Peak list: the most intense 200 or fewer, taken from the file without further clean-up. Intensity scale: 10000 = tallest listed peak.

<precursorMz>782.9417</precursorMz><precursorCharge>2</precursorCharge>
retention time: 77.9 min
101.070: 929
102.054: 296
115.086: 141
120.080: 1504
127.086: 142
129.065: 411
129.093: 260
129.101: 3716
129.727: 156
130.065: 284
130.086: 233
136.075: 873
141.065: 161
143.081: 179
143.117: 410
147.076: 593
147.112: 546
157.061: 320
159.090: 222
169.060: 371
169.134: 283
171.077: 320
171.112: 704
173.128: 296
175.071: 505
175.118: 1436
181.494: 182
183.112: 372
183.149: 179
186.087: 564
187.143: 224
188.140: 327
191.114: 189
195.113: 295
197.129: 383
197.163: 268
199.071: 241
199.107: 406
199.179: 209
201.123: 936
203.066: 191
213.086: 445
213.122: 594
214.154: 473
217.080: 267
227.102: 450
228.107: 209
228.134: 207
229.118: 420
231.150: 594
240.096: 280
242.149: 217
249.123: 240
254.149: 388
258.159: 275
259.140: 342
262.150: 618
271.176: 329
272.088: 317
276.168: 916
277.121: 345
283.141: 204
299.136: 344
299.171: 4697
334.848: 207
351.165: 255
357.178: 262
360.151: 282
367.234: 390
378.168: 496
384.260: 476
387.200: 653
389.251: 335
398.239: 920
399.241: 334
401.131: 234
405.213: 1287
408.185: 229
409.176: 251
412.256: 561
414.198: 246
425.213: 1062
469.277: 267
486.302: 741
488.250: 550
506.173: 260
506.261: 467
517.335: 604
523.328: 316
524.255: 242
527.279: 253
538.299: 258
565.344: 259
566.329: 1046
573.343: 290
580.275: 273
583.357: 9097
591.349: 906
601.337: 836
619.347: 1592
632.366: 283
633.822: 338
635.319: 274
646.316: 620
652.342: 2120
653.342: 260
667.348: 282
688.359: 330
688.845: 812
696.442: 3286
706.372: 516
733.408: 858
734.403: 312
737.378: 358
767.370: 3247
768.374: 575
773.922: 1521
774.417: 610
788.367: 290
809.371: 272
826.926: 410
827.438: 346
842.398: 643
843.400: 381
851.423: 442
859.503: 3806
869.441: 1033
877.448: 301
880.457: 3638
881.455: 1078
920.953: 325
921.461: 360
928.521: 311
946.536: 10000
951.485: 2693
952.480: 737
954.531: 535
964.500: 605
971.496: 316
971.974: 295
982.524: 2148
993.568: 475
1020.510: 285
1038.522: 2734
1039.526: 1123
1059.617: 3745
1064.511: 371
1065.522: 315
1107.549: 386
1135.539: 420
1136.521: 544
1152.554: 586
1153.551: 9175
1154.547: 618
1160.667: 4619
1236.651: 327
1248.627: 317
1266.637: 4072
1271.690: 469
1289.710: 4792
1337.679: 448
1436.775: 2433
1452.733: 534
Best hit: KFETLSYLPPLTR [99%]
PTMs: none | Chemical formula: C74H117N17O20 | Monoisotopic mass: 1563.8661 Da | Explained intensity: 44% | Backbone bonds with an ion: 12 of 12 | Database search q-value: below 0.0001 | Measured neutral mass: 1563.869 Da
Assigned peaks:
102.054 → E immonium
120.080 → F immonium
136.075 → Y immonium
173.128 → internal LS-CO
175.118 → y1
183.112 → internal LS-H2O
195.113 → internal PP
201.123 → internal LS
258.159 → b2-H2O
259.140 → b2-NH3
276.168 → b2
378.168 → internal FET
387.200 → b3-H2O
389.251 → y3
405.213 → b3
469.277 → y4-NH3
486.302 → y4
488.250 → b4-H2O
506.261 → b4
565.344 → y5-H2O
566.329 → y5-NH3
583.357 → y5
591.349 → a5
601.337 → b5-H2O
619.347 → b5
688.359 → b6-H2O
696.442 → y6
706.372 → b6
851.423 → b7-H2O
859.503 → y7
869.441 → b7
928.521 → y8-H2O
946.536 → y8
954.531 → a8
982.524 → b8
1059.617 → y9
1160.667 → y10
1289.710 → b11
1436.775 → y12

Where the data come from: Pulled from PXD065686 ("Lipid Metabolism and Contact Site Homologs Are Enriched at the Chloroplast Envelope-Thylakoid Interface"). The sample derives from Lathyrus oleraceus. Recorded for this sample: material: chloroplast membrane fraction; extract: sucrose gradient membrane fraction, in-gel tryptic digest. Digested with trypsin. Instrument | Orbitrap Eclipse.